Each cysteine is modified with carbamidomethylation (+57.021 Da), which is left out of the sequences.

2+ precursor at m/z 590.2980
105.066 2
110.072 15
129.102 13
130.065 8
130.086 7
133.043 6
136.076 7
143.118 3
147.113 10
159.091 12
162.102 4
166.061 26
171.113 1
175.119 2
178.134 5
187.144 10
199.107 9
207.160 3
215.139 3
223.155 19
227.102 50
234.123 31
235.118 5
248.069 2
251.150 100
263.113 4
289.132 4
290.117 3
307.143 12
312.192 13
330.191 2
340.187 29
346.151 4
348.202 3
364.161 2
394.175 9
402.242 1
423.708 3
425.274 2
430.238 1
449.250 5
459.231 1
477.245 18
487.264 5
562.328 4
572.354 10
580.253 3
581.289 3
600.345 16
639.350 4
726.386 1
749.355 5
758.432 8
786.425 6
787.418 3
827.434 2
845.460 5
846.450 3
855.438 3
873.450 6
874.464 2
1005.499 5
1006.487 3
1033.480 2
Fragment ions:
- 129.102: y1-H2O
- 130.086: y1-NH3
- 133.043: immonium C(cam)
- 147.113: y1
- 159.091: immonium W
- 289.132: y2-H2O
- 290.117: y2-NH3
- 307.143: y2
- 394.175: y3
- 402.242: a4
- 430.238: b4
- 487.264: b5
- 572.354: a6
- 580.253: y4
- 581.289: precursor-H2O²⁺
- 600.345: b6
- 758.432: a7
- 786.425: b7
- 845.460: a8
- 855.438: b8-H2O
- 873.450: b8
- 1033.480: b9
Proposed peptide: RSSVGIWSCK [secure, 99%]
Modified residues: only the fixed ones
Calculated mass: 1178.5866 Da
Error: -4.4 ppm
Share of listed intensity explained: 25%
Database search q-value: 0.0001
Protein's organism: Neurospora crassa
Neutral mass: 1178.581 Da

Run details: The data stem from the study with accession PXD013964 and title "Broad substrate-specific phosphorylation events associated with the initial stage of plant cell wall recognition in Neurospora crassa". Species sampled: Neurospora crassa. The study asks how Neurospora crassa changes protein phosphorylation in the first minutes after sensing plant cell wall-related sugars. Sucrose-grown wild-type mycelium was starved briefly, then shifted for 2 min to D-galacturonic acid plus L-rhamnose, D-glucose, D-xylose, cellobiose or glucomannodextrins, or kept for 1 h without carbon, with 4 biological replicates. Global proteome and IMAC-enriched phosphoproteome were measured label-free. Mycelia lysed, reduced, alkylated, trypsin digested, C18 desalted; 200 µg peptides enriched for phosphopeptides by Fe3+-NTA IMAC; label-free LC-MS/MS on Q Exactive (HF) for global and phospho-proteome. Recorded for this sample: strain: FGSC 2489; genotype: wild type; medium: Vogel's salts, pre-grown on 2% sucrose; treatment: glucomannodextrins; dose: 2 mM; time: 2 minute. Protease used: trypsin.